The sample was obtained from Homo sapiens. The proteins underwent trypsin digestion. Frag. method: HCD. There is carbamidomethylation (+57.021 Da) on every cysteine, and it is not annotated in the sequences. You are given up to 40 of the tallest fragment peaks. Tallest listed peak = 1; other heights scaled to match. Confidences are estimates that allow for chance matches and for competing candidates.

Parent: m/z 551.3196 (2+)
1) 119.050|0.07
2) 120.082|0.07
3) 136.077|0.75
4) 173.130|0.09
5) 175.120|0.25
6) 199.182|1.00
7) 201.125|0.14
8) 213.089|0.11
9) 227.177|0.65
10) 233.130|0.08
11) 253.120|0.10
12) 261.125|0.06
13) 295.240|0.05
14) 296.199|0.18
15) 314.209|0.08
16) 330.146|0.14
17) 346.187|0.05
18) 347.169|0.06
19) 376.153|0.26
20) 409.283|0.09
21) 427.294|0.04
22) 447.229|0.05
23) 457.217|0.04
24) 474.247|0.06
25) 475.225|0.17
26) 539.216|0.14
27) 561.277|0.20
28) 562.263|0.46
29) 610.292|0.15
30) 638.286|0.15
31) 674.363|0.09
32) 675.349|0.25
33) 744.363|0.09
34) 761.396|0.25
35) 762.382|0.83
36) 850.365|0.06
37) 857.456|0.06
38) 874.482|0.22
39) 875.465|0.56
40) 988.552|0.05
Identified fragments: 175.120 = y1, 347.169 = y3, 475.225 = y4, 562.263 = y5, 675.349 = y6, 762.382 = y7, 875.465 = y8, 988.552 = y9, 227.177 = b2, 427.294 = b4, 330.146 = y3-NH3, 457.217 = y4-H2O, 744.363 = y7-H2O, 857.456 = y8-H2O, 409.283 = b4-H2O, 199.182 = a2, 173.130 = int IS-CO, 201.125 = int IS, 296.199 = int LIS-H2O, 314.209 = int LIS
Best match: LLISLSQGN[+0.9840]R (confidence 0.60); LLISLSQ[+0.9840]GNR (confidence 0.40)
The peaks do not settle the modification site.
Source protein: Annexin A11 (ANXA11, P50995)
Residues: 337-346
Organism: Homo sapiens